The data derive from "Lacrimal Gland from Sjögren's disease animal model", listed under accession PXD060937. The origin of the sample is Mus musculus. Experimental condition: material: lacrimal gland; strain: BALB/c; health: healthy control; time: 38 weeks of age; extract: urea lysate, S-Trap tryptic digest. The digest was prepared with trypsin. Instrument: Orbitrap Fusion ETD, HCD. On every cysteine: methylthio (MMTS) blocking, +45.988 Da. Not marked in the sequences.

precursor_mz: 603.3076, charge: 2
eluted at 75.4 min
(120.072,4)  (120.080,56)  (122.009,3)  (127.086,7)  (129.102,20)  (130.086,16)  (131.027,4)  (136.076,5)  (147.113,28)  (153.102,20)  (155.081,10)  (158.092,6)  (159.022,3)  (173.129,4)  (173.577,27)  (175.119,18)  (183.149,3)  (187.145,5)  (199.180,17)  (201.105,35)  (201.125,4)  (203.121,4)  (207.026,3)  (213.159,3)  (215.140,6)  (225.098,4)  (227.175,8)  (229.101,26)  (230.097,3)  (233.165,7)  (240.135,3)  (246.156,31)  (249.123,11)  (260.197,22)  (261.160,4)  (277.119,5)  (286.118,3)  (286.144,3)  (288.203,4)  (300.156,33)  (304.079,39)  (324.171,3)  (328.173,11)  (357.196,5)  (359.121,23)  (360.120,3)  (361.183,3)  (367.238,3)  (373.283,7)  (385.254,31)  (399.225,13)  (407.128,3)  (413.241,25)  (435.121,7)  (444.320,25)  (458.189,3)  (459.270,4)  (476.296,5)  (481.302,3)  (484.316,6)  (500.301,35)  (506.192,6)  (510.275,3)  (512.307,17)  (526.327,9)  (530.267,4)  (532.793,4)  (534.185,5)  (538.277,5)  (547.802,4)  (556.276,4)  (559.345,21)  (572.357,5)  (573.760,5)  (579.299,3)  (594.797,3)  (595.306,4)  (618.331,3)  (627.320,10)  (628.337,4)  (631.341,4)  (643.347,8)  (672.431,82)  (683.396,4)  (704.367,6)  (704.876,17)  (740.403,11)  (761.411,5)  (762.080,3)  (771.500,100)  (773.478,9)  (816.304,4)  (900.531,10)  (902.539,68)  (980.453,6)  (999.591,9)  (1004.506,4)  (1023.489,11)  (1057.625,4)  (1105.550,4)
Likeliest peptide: CGPMVLDALIK
Reliability: very strong
Formula: C52H92N12O14S3
Calculated mass: 1204.6018 Da
Precursor mass error: -1.0 ppm
Bonds covered: 9 of 10
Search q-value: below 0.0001
Source protein: Succinate dehydrogenase [ubiquinone] iron-sulfur subunit, mitochondrial (Sdhb, Q9CQA3)
Position in protein: 70-80
Species: Mus musculus
Observed mass: 1204.601 Da
Residues the ladder does not order: C1-G2
Explained peaks: 147.113 [y1], 260.197 [y2], 373.283 [y3], 444.320 [y4], 559.345 [y5], 672.431 [y6], 771.500 [y7], 902.539 [y8], 999.591 [y9], 500.301 [y9++], 207.026 [b2], 304.079 [b3], 435.121 [b4], 534.185 [b5], 129.102 [y1-H2O], 130.086 [y1-NH3], 122.009 [a1], 506.192 [a5], 594.797 [p-NH3++], 300.156 [int LDA], 399.225 [int VLDA], 413.241 [int LDAL], 627.320 [int PMVLDA]